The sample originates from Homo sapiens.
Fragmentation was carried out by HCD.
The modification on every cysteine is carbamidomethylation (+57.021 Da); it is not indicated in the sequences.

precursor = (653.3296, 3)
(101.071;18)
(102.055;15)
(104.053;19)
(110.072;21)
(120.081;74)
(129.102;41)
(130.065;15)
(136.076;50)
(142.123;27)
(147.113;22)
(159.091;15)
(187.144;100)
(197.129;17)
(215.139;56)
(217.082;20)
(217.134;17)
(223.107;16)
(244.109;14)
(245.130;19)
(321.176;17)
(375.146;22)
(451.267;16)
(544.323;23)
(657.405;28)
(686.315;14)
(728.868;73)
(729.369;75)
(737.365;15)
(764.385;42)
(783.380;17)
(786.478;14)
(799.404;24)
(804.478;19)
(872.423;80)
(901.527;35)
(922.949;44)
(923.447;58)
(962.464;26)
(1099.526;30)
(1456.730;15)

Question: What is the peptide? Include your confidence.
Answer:
1) ITSEAPFLHYLSMFSSK | firm, 99%

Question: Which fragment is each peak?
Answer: 102.055 is immonium E, 104.053 is immonium M, 110.072 is immonium H, 120.081 is immonium F, 129.102 is y1-H2O, 136.076 is immonium Y, 147.113 is y1, 187.144 is a2, 197.129 is b2-H2O, 215.139 is b2, 217.082 is int SE, 217.134 is int PF-CO, 245.130 is int PF, 321.176 is y3, 686.315 is y6, 728.868 is y12++, 729.369 is y12++ isotope, 764.385 is y13++, 799.404 is y7, 872.423 is y15++, 922.949 is y16++, 923.447 is y16++ isotope, 962.464 is y8, 1099.526 is y9, 1456.730 is y12

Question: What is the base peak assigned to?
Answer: That peak, m/z 187.144, is a2: the first 2 residues (IT), charge 1+, minus CO.

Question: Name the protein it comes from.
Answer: Coronin-1A (CORO1A, P31146), residues 297 to 313.